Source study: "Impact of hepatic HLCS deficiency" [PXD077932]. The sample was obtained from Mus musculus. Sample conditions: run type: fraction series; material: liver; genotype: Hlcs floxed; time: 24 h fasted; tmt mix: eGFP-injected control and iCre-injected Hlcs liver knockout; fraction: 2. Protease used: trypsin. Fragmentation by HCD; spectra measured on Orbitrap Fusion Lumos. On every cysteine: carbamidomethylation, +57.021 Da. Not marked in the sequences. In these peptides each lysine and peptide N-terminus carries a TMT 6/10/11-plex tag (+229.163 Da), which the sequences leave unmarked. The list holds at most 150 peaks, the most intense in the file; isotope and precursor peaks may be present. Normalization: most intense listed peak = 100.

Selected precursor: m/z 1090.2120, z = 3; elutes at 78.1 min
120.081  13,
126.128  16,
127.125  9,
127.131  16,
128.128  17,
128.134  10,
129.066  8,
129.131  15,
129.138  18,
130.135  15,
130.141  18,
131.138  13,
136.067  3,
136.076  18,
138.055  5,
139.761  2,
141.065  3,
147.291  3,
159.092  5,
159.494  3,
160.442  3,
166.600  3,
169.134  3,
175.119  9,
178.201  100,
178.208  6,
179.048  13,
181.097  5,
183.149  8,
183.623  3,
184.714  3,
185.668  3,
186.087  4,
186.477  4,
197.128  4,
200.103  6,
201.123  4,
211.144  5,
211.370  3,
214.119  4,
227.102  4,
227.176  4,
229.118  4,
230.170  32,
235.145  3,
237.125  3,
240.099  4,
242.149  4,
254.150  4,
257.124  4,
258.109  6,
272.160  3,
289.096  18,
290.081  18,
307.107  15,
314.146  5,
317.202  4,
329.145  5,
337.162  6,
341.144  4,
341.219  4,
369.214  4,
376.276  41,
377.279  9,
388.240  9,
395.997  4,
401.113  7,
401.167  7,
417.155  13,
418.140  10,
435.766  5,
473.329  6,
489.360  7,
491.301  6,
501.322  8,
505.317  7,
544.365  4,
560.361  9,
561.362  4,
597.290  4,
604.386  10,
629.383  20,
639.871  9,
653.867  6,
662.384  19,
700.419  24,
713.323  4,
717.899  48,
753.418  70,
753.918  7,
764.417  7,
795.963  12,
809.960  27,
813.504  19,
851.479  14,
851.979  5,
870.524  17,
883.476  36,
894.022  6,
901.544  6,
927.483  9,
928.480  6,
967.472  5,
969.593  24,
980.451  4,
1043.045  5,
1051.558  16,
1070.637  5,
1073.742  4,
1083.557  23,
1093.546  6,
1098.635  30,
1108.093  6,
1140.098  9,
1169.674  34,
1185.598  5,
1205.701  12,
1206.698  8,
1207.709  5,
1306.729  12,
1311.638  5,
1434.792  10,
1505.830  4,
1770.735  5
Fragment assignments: y1 +C 179.048, y2 +Q 307.107, b1 +S 317.202, b2 +A 388.240, b3 +L 501.322, b4 +Q 629.383, b5 +A 700.419, b6 +I 813.504, b7 +G 870.524, b8 +V 969.593, b9 +E 1098.635, b10 +A 1169.674, b11 +H 1306.729, b11 2+ 653.867, b12 +Q 1434.792, b12 2+ 717.899, b13 +A 1505.830, b13 2+ 753.418, b14 2+ +I 809.960, b15 2+ +M[Oxidation] 883.476, b19 2+ 1083.557, b20 2+ +I 1140.098, y2-H2O 289.096, y2-NH3 290.081, y3-H2O 417.155, y3-NH3 418.140, a3 473.329, a9 1070.637, int. GA 129.066, int. GGA 186.087, int. QA 200.103, int. VE-CO 201.123, int. VGG 214.119, int. VE 229.118, int. LQ 242.149, int. QQ 257.124, int. GGAQ 314.146, int. GDVG 329.145, int. AHQ 337.162, int. AIGV 341.219, int. IGDD 401.167, tag ion 230.170, tag reporter 126.128, tag reporter 127.125, tag reporter 127.131, tag reporter 128.128, tag reporter 128.134, tag reporter 129.131, tag reporter 129.138, tag reporter 130.135, tag reporter 130.141, tag reporter 131.138, b13 2+ iso1 753.918
Peptide call: SALQAIGVEAHQAIM[Oxidation]IGDDIVGDVGGAQQC - 99%
Modified residues: oxidation on M15
Theoretical neutral mass: 3267.6067 Da
Error: +2.3 ppm
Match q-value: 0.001
Taxon: Mus musculus
Precursor neutral mass: 3267.614 Da